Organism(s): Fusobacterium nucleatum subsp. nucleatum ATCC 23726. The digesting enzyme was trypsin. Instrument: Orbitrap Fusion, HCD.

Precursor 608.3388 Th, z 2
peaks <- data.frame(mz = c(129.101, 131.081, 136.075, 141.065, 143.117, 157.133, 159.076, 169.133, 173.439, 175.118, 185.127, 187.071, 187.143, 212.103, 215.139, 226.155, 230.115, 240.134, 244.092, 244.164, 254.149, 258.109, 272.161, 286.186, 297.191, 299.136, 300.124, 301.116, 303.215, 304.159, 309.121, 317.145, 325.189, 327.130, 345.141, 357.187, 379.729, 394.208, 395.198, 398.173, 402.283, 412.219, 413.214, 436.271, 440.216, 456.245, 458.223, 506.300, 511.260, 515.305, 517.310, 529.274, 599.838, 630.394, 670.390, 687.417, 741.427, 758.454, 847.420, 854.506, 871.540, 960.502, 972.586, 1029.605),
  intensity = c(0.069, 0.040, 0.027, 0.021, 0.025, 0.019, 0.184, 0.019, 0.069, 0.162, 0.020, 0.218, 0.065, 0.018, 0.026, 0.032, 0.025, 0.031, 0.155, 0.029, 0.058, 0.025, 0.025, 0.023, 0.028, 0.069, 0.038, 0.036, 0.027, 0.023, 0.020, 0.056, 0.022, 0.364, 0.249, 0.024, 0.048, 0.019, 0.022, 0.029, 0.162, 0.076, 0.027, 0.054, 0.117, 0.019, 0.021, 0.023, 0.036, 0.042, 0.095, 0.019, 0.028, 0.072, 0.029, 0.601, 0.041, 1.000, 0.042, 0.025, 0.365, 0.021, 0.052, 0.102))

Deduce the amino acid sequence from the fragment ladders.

The precursor sits at m/z 608.3388 with charge 2+, so the neutral mass is 1214.663 Da.

The y series is read from the C-terminus and starts from water plus a proton (19.018):
y1 175.118: +156.100 = R
y2 303.215: +128.097 = K
y3 402.283: +99.068 = V
y4 517.310: +115.027 = D
y5 630.394: +113.084 = L/I
y6 687.417: +57.023 = G
y7 758.454: +71.037 = A
y8 871.540: +113.086 = L/I
y9 972.586: +101.046 = T
y10 1029.605: +57.019 = G
Last y -> MH+ (whole peptide): 186.07 = a gap that fits W, or A + D, or E + G (order open)

From the N-terminus, the b series, with one proton (1.007) as its origin:
b(n) 187.071: +186.064 = a gap that fits W, or A + D, or E + G (order open)
b(n) 244.092: +57.021 = G
b(n) 345.141: +101.049 = T
b(n) 458.223: +113.082 = L/I

Partial sequence: (186.064 Da)GTLAGLDVKR. Mass does not tell L from I, so L stands for either.

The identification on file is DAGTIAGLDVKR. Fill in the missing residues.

DA accounts for the 186.064 gap (calc. 186.064).
Calculated mass 1214.662 Da; observed 1214.663 Da.

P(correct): 99%
Peak assignments: int IA-CO = 157.13, a2 = 159.08, y1 = 175.12, int IA = 185.13, b2 = 187.07, int TI-CO = 187.14, int AGT-H2O = 212.10, int TI = 215.14, int AGT = 230.12, b3 = 244.09, int GTI-H2O = 254.15, int GTI = 272.16, y2-NH3 = 286.19, y2 = 303.22, a4 = 317.15, b4-H2O = 327.13, b4 = 345.14, y7^2+ = 379.73, y3 = 402.28, y8^2+ = 436.27, b5-H2O = 440.22, b5 = 458.22, y10-H2O^2+ = 506.30, y10^2+ = 515.31, y4 = 517.31, y5 = 630.39, y6-NH3 = 670.39, y6 = 687.42, y7-NH3 = 741.43, y7 = 758.45, y8-NH3 = 854.51, y8 = 871.54, y9 = 972.59, y10 = 1029.61